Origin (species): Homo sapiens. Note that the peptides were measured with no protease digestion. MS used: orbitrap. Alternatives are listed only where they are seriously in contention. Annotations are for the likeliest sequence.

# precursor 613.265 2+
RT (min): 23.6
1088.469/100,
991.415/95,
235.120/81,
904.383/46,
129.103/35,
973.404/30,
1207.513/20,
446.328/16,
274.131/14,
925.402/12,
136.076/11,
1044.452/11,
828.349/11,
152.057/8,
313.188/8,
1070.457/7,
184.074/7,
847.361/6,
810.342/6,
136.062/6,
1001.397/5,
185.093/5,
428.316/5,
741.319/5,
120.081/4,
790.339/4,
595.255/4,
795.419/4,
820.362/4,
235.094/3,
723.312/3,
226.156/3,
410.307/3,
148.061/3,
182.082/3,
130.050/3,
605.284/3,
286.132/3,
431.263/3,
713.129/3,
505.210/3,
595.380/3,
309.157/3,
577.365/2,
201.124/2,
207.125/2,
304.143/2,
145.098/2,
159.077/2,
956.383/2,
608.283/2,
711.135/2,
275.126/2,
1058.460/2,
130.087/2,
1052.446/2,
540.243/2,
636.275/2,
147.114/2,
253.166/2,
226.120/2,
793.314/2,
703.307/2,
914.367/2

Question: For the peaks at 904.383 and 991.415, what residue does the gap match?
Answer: Measured gap 87.032 versus residue mass 87.032: a match to serine (S).

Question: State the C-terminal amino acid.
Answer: Tyrosine, Y.

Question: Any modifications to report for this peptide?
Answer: No, nothing to report.

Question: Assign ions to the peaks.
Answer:
182.082: y1
540.243: y4
703.307: y5
790.339: y6
847.361: y7
904.383: y8
991.415: y9
1088.469: y10
235.120: b2
1044.452: b10
973.404: y9-H2O
1070.457: y10-H2O
304.143: b3-H2O
207.125: a2
185.093: internal PS
136.076: immonium Y

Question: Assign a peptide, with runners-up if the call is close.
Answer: HPSGGSYRDSY, probability 99%

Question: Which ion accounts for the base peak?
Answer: That peak, m/z 1088.469, is y10: the last 10 residues (PSGGSYRDSY), charge 1+.

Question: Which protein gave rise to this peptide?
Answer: RNA-binding motif protein, X chromosome (RBMX, P38159), residues 275 to 285; the same sequence is also encoded elsewhere (other genes: 1).

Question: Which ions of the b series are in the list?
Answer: b2 and b10.

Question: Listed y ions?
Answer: y1, y4, y5, y6, y7, y8, y9 and y10.